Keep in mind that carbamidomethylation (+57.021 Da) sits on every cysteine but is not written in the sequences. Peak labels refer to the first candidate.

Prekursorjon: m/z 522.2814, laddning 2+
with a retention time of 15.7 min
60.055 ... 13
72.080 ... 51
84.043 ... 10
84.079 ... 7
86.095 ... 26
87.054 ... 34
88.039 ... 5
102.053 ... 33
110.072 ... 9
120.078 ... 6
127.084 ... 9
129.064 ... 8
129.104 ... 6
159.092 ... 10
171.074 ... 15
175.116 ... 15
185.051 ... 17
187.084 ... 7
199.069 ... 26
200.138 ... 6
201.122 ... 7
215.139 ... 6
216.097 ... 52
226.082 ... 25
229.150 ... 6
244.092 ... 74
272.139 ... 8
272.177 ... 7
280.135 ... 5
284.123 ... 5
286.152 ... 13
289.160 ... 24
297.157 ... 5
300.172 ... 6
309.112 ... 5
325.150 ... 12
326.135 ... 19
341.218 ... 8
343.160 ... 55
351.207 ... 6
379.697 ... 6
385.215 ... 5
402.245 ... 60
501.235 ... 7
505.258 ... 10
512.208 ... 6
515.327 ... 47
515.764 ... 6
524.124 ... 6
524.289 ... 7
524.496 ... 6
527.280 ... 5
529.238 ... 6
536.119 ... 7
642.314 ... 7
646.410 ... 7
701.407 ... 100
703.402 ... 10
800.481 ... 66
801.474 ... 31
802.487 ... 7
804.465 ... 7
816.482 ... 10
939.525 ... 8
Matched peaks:
175.116: y1 +R
289.160: y2 +N
402.245: y3 +L
515.327: y4 +L
701.407: y5 +W
351.207: y5 2+
800.481: y6 +V
244.092: b2 +NE
343.160: b3 +V
529.238: b4 +W
385.215: y3-NH3
226.082: b2-H2O
325.150: b3-H2O
326.135: b3-NH3
512.208: b4-NH3
87.054: a1
216.097: a2
286.152: VW internal
300.172: WL internal
341.218: LLN internal
72.080: immonium V
84.043: immonium E-H2O
86.095: immonium L/I
102.053: immonium E
159.092: immonium W
Possible identities:
- NEVWLLNR | confident, 99%
PTMs: none
Chemical formula: C47H74N14O13
Calculated monoisotopic mass: 1042.5560 Da
Error: -7.4 ppm
Specificity: one end was not made by the enzyme
Residues whose order the peaks leave open: N1-E2

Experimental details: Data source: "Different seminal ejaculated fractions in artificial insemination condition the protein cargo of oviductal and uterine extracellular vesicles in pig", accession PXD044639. Biological source: Sus scrofa domesticus. The sample: strain: Large White x Landrace crossbred sows; time: day 6 after onset of estrus or insemination; method: Agilent 6550 Q-TOF, reversed-phase C18, positive ESI, auto MS/MS. The proteins underwent trypsin digestion. Fragmented using CID.